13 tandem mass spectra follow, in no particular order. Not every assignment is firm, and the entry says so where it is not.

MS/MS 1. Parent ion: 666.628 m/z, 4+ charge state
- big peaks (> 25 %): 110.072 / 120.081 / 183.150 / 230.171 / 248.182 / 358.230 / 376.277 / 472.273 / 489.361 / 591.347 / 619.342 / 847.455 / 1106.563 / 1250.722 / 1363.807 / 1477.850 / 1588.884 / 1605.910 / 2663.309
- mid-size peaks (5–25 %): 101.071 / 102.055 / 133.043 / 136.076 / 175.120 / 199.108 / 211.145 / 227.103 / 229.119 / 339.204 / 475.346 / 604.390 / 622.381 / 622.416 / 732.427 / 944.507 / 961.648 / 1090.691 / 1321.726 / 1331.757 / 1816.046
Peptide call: [+229.1629]-QNFIDPLQNLC[+57.0215]EK[+229.1629]DLK[+229.1629] with an M+1 precursor - 99%
Theoretical neutral mass: 2661.4769 Da
Peak labels: {"376.28": "y1", "489.36": "y2", "604.39": "y3", "961.65": "y4", "1090.69": "y5", "1250.72": "y6", "1363.81": "y7", "1477.85": "y8", "1605.91": "y9", "1816.05": "y11", "358.23": "b1", "472.27": "b2", "619.34": "b3", "732.43": "b4", "847.46": "b5", "944.51": "b6", "1588.88": "y9-NH3", "591.35": "a3", "1331.76": "prec 2+", "183.15": "internal-PL-CO", "211.15": "internal-PL", "229.12": "internal-ID", "339.20": "internal-PLQ", "101.07": "imm(Q)", "102.06": "imm(E)", "120.08": "imm(F)", "133.04": "imm(C(cam))", "230.17": "whole tag"}

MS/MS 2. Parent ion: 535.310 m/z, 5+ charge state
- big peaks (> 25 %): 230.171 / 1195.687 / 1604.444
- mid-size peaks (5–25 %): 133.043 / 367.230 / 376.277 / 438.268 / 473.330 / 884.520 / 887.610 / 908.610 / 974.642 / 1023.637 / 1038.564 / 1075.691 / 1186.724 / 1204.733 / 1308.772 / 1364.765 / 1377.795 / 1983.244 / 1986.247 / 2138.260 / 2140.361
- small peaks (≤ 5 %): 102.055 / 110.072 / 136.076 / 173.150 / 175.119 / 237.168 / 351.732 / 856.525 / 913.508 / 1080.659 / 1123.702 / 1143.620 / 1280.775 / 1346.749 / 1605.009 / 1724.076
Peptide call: [+229.1629]-HALK[+229.1629]N[+0.9840]GDIC[+57.0215]ETSGK[+229.1629]PK[+229.1629] - 98%
Theoretical neutral mass: 2671.5139 Da
Peak labels: {"376.28": "y1", "473.33": "y2", "237.17": "y2 2+", "887.61": "y4", "974.64": "y5", "1075.69": "y6", "1204.73": "y7", "1364.77": "y8", "367.23": "b1", "438.27": "b2", "908.61": "b4", "1023.64": "b5", "1080.66": "b6", "1195.69": "b7", "1308.77": "b8", "1186.72": "y7-H2O", "1346.75": "y8-H2O", "1280.78": "a8", "102.06": "imm(E)", "110.07": "imm(H)", "133.04": "imm(C(cam))", "230.17": "whole tag"}

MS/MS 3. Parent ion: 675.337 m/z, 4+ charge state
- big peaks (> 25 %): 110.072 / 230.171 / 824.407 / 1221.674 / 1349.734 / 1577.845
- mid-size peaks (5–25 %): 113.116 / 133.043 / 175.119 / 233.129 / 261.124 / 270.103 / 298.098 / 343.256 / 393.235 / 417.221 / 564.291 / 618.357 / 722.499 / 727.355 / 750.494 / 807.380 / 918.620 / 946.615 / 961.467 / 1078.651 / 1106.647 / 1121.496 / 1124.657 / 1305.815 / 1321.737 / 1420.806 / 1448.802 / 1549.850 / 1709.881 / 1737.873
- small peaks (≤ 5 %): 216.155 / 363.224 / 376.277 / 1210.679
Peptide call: [+229.1629]-YK[+229.1629]PVC[+57.0215]N[+0.9840]QVEC[+57.0215]HPYFNQR - 95%
Theoretical neutral mass: 2697.3198 Da
Peak labels: {"175.12": "y1", "417.22": "y3", "564.29": "y4", "727.36": "y5", "824.41": "y6", "961.47": "y7", "1121.50": "y8", "393.24": "b1", "750.49": "b2", "946.62": "b4", "1106.65": "b5", "1221.67": "b6", "1349.73": "b7", "1448.80": "b8", "1577.85": "b9", "1737.87": "b10", "807.38": "y6-NH3", "722.50": "a2", "918.62": "a4", "1078.65": "a5", "1321.74": "a7", "1420.81": "a8", "1549.85": "a9", "1709.88": "a10", "233.13": "internal-PY-CO", "261.12": "internal-PY", "270.10": "internal-C[+57.0215]H-CO", "298.10": "internal-C[+57.0215]H", "110.07": "imm(H)", "133.04": "imm(C(cam))", "230.17": "whole tag"}

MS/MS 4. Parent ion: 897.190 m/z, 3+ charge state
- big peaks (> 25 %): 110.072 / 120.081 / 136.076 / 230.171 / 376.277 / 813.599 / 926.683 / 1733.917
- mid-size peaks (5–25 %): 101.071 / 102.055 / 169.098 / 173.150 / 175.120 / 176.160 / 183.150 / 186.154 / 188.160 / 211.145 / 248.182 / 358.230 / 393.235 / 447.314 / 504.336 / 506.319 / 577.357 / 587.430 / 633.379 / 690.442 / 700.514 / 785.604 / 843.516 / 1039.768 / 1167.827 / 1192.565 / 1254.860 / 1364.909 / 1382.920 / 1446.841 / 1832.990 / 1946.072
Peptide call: [+229.1629]-K[+229.1629]LLLLQSQLEQLQEENFR with an M+2 precursor - 99%
Theoretical neutral mass: 2686.5423 Da
Peak labels: {"175.12": "y1", "1192.57": "y9", "587.43": "b1", "700.51": "b2", "813.60": "b3", "926.68": "b4", "1039.77": "b5", "1167.83": "b6", "1254.86": "b7", "1382.92": "b8", "1364.91": "b8-H2O", "785.60": "a3", "101.07": "imm(Q)", "102.06": "imm(E)", "120.08": "imm(F)", "230.17": "whole tag"}

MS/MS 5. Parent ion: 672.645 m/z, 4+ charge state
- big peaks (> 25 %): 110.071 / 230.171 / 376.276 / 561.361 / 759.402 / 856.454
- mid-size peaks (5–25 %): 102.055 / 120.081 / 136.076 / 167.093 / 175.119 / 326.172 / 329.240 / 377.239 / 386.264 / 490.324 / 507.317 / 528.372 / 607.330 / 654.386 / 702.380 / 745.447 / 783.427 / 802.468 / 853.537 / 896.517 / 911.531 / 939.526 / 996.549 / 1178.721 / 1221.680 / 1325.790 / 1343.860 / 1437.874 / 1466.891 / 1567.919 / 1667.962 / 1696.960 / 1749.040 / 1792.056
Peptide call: [+229.1629]-FIAPSGHGLK[+229.1629]PLDIEFMK[+229.1629] - 99%
Theoretical neutral mass: 2686.5489 Da
Peak labels: {"376.28": "y1", "507.32": "y2", "654.39": "y3", "783.43": "y4", "896.52": "y5", "1221.68": "y8", "1749.04": "y11", "377.24": "b1", "490.32": "b2", "561.36": "b3", "745.45": "b5", "802.47": "b6", "939.53": "b7", "996.55": "b8", "1466.89": "b10", "1792.06": "b13", "911.53": "a7", "326.17": "internal-PLD", "528.37": "internal-GLK[+229.1629]", "102.06": "imm(E)", "110.07": "imm(H)", "120.08": "imm(F)", "230.17": "whole tag"}

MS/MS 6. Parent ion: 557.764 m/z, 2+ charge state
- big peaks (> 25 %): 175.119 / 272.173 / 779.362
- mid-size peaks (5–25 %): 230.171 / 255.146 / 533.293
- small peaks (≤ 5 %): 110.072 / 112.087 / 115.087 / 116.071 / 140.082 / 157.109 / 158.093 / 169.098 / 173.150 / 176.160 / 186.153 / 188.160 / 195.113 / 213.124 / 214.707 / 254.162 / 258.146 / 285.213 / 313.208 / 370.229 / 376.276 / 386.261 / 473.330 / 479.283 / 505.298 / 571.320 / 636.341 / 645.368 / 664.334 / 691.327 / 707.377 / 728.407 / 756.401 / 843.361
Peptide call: unidentified

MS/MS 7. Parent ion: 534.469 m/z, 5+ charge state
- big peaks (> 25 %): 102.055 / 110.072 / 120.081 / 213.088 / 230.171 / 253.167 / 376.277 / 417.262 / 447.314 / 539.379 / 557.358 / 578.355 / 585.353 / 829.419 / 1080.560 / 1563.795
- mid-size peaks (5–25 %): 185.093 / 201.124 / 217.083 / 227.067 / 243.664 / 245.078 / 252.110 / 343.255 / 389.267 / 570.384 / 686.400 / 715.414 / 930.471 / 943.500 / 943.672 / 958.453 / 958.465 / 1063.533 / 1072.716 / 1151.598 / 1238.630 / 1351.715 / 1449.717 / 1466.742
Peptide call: LRFPAEDEFPDLSAHNNHMAK[+229.1629] - 99%
Theoretical neutral mass: 2667.3067 Da
Peak labels: {"376.28": "y1", "447.31": "y2", "578.36": "y3", "715.41": "y4", "943.50": "y6", "1080.56": "y7", "1151.60": "y8", "1238.63": "y9", "1351.72": "y10", "1466.74": "y11", "1563.80": "y12", "417.26": "b3", "585.35": "b5", "829.42": "b7", "958.47": "b8", "1063.53": "y7-NH3", "1449.72": "y11-NH3", "253.17": "b2-NH3", "389.27": "a3", "557.36": "a5", "930.47": "a8", "185.09": "internal-PD-CO", "201.12": "internal-LS", "213.09": "internal-PD", "217.08": "internal-ED-CO", "227.07": "internal-ED-H2O", "245.08": "internal-ED", "252.11": "internal-HN", "102.06": "imm(E)", "110.07": "imm(H)", "120.08": "imm(F)", "230.17": "whole tag"}

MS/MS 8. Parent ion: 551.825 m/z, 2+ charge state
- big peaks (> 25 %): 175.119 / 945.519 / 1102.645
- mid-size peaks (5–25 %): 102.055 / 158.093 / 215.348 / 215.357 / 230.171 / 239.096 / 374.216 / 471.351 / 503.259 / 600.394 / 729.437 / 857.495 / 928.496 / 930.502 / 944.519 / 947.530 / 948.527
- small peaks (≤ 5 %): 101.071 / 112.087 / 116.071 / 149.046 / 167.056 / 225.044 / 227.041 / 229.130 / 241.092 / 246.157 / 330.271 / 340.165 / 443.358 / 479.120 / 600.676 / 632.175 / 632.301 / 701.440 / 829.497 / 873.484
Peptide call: K[+229.1629]LEEQAR - 70%; or [+229.1629]-KLEEQAR - 5%; or something unlisted - 25%
Peak labels (first sequence): {"175.12": "y1", "246.16": "y2", "374.22": "y3", "503.26": "y4", "632.30": "y5", "471.35": "b2", "600.39": "b3", "729.44": "b4", "857.50": "b5", "158.09": "y1-NH3", "229.13": "y2-NH3", "330.27": "a1", "443.36": "a2", "701.44": "a4", "829.50": "a5", "1102.65": "prec", "101.07": "imm(Q)", "102.06": "imm(E)", "112.09": "imm(R-NH3)", "230.17": "whole tag"}

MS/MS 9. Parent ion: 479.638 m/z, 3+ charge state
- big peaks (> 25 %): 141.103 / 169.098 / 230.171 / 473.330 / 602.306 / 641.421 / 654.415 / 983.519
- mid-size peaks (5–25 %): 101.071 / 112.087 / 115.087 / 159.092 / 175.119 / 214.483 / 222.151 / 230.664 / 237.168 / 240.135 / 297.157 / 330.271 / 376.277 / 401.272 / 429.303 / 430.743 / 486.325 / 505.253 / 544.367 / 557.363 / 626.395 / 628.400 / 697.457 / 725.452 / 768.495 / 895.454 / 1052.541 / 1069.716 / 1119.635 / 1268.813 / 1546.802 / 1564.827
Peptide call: APAQK[+229.1629]APAPK[+229.1629] - 99%
Theoretical neutral mass: 1435.8917 Da
Peak labels: {"376.28": "y1", "473.33": "y2", "237.17": "y2 2+", "544.37": "y3", "641.42": "y4", "1069.72": "y6", "1268.81": "y8", "169.10": "b2", "240.14": "b3", "725.45": "b5", "626.40": "y8-NH3 2+", "141.10": "a2", "697.46": "a5", "297.16": "internal-PAQ", "429.30": "internal-K[+229.1629]A", "486.33": "internal-QK[+229.1629]", "557.36": "internal-AQK[+229.1629]", "628.40": "internal-AQK[+229.1629]A", "654.42": "internal-PAQK[+229.1629]", "101.07": "imm(Q)", "230.17": "whole tag"}

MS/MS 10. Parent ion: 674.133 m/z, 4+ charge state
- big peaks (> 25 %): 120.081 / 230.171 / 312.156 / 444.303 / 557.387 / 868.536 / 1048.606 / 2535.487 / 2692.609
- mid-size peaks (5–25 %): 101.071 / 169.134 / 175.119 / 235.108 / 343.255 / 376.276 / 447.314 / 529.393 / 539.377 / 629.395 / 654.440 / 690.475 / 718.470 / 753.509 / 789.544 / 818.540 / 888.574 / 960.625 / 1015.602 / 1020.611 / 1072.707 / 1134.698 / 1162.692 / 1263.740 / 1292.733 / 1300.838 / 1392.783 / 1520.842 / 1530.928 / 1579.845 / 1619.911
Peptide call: [+229.1629]-ITLPVDFVTADK[+229.1629]FDEN[-17.0265]AK[+229.1629] - 70%; or something unlisted - 30%
Peak labels: {"376.28": "y1", "447.31": "y2", "1292.73": "y7", "1579.85": "y10", "343.26": "b1", "444.30": "b2", "557.39": "b3", "654.44": "b4", "753.51": "b5", "868.54": "b6", "1015.60": "b7", "539.38": "b3-H2O", "529.39": "a3", "312.16": "internal-PVD", "120.08": "imm(F)", "230.17": "whole tag"}

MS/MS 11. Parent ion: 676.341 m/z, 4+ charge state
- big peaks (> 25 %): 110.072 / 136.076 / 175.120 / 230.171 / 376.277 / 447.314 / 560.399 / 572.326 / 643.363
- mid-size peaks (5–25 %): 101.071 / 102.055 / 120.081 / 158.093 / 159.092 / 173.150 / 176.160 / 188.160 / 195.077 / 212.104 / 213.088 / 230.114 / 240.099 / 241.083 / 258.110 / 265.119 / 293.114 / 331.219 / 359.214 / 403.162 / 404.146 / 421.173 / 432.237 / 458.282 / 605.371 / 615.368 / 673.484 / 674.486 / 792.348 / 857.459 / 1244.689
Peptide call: [+229.1629]-EVNAVDSEHEK[+229.1629]NVMNDAWR with an M+1 precursor - 90%
Theoretical neutral mass: 2700.3332 Da
Peak labels: {"175.12": "y1", "432.24": "y3", "792.35": "y6", "359.21": "b1", "458.28": "b2", "572.33": "b3", "643.36": "b4", "857.46": "b6", "158.09": "y1-NH3", "331.22": "a1", "615.37": "a4", "102.06": "imm(E)", "110.07": "imm(H)", "159.09": "imm(W)", "230.17": "whole tag"}

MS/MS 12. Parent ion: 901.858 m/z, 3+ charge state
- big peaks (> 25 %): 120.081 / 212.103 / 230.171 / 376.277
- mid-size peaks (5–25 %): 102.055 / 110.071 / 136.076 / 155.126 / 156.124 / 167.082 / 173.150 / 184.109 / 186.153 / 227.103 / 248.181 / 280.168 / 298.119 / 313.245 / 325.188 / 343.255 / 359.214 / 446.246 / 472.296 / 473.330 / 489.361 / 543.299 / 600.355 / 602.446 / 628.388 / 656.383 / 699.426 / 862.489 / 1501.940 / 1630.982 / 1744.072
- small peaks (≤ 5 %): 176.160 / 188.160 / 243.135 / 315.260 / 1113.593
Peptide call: [+229.1629]-ELPLAADALTFAEVSK[+229.1629]DPK[+229.1629] with an M+1 precursor - 60%; or something unlisted - 40%
Peak labels: {"376.28": "y1", "473.33": "y2", "359.21": "b1", "472.30": "b2", "102.06": "imm(E)", "120.08": "imm(F)", "230.17": "whole tag"}

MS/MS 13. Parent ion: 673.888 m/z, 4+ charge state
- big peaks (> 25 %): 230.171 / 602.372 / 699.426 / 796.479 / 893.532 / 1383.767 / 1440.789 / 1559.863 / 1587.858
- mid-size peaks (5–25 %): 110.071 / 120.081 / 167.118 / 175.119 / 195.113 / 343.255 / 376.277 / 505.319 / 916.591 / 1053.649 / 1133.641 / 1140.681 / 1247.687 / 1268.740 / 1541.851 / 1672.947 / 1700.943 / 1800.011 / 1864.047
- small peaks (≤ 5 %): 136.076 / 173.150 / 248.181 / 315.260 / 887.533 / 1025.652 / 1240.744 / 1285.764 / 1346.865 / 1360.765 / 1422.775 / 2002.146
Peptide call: [+229.1629]-LSEK[+229.1629]HSQN[+0.9840]GFIVPPPPEK[+229.1629] - 98%
Theoretical neutral mass: 2691.5204 Da
Peak labels: {"376.28": "y1", "505.32": "y2", "602.37": "y3", "699.43": "y4", "796.48": "y5", "893.53": "y6", "343.26": "b1", "916.59": "b4", "1053.65": "b5", "1140.68": "b6", "1268.74": "b7", "1383.77": "b8", "1440.79": "b9", "1587.86": "b10", "1700.94": "b11", "1800.01": "b12", "1422.78": "b9-H2O", "315.26": "a1", "1025.65": "a5", "1240.74": "a7", "1559.86": "a10", "1672.95": "a11", "167.12": "internal-PP-CO", "195.11": "internal-PP", "110.07": "imm(H)", "120.08": "imm(F)", "230.17": "whole tag"}

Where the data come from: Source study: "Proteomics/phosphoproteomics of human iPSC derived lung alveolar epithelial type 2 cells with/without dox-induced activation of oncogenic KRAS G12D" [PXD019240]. Source species: Homo sapiens. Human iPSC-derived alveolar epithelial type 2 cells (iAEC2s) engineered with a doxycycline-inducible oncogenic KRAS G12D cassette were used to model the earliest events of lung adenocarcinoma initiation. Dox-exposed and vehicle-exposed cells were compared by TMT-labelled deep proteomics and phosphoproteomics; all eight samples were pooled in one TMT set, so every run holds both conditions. For digestion, trypsin was used. MS used: Q Exactive HF-X. Charge deconvolution was applied to those fragments whose charge was readable.